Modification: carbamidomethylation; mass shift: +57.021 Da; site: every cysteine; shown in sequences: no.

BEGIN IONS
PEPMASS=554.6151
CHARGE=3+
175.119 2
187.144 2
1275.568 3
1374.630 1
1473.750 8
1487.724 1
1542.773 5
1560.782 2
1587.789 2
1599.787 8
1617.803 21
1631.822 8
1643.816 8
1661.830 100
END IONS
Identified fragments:
175.119: y1 +R
1473.750: y12
1560.782: y13 +S
1275.568: b11
1374.630: b12 +V
1487.724: b13 +I
1542.773: y13-H2O
1661.830: precursor
Rank 1: TSPQWLGPQIEVIR plus a calcium ion in place of two protons (+37.947 Da), site not determined
P(correct): 0.40
Alternative assignments: something unlisted (0.60)
Neutral mass: 1660.823 Da

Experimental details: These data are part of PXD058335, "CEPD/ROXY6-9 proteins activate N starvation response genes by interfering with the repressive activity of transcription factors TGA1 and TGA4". Sample species: Arabidopsis thaliana. The sample: strain: Col-0; material: root; treatment: biotin 150 µM, 1 h; extract: streptavidin pull-down of biotinylated proteins. Enzyme: trypsin. Analysis was carried out on Q Exactive HF. Charge deconvolution was applied to those fragments whose charge was readable.